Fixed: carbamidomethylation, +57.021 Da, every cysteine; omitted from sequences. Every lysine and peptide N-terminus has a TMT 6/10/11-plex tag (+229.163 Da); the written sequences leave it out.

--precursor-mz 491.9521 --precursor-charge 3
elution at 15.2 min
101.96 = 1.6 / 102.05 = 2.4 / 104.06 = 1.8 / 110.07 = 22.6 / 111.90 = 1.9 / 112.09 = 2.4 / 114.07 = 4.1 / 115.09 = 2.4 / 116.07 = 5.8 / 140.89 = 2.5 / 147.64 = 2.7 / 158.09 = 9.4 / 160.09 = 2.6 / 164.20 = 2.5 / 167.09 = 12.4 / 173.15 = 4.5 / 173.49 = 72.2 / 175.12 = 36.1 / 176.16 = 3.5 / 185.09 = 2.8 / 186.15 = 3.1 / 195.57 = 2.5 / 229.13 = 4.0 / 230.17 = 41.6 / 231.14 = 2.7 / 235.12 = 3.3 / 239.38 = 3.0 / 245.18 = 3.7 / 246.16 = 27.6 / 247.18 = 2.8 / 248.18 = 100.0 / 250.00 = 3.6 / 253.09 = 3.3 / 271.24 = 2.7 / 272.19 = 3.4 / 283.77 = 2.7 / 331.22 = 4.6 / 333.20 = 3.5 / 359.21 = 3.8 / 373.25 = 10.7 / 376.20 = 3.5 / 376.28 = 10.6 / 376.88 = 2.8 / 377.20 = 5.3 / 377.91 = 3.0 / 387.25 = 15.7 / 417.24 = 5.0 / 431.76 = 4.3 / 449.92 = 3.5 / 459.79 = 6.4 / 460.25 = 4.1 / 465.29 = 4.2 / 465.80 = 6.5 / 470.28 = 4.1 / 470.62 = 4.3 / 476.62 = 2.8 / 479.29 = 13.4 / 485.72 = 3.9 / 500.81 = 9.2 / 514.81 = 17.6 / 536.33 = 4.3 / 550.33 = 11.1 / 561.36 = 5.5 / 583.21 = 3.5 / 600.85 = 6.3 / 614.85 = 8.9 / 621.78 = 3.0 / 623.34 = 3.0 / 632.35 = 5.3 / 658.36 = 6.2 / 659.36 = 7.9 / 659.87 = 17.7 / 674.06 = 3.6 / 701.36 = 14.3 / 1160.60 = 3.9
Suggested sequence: KGEPSAAEAR [99%]
Mods: only the fixed ones
Calculated mass: 1472.8353 Da
Error: -0.6 ppm
Bonds covered: 6 of 9
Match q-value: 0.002
Order not fixed by the main ion series: K1-E3, P4-S5
Annotation:
m/z 230.17: cleaved tag
m/z 175.12: y(1)
m/z 246.16: y(2)
m/z 514.81: b(6) 2+
m/z 387.25: b(3) 2+
m/z 701.36: y(7)
m/z 479.29: b(5) 2+
m/z 550.33: b(7) 2+
m/z 158.09: y(1)-NH3
m/z 614.85: b(8) 2+
m/z 470.28: b(5)-H2O 2+
m/z 229.13: y(2)-NH3
m/z 102.05: immonium E
m/z 112.09: immonium R-NH3

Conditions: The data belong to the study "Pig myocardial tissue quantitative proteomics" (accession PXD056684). Biological source: Sus scrofa domesticus. Recorded for this sample: strain: Large White; material: myocardial tissue. Enzyme used for proteolysis: trypsin. The peptide ions were fragmented by HCD; the mass spectrometer was Orbitrap Fusion.